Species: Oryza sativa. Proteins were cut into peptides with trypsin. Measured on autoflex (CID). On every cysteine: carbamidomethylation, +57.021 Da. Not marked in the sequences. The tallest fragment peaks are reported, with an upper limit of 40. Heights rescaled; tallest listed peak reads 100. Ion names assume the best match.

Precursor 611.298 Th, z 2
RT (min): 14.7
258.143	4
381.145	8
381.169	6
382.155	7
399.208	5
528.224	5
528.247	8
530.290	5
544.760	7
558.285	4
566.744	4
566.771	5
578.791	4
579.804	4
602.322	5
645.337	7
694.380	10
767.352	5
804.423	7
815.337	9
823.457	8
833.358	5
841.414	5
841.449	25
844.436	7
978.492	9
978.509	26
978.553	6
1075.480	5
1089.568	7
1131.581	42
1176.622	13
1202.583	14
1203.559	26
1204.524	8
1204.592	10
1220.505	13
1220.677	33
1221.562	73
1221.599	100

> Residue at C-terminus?
Residue: lysine (K).

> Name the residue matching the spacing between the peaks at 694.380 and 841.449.
The step is 147.069; phenylalanine (F) has residue mass 147.068 and matches it.

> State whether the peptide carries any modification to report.
No, there is none to report.

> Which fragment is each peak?
694.380 [y6], 841.449 [y7], 978.509 [y8], 528.224 [b4], 833.358 [b7], 1075.480 [b9], 258.143 [y2-H2O], 530.290 [y5-NH3], 815.337 [b7-H2O], 1221.599 [parent]

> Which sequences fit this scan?
DQHFFASIEK
Confidence: very strong

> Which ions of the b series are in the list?
b4, b7 and b9.

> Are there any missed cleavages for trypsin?
The peptide contains none.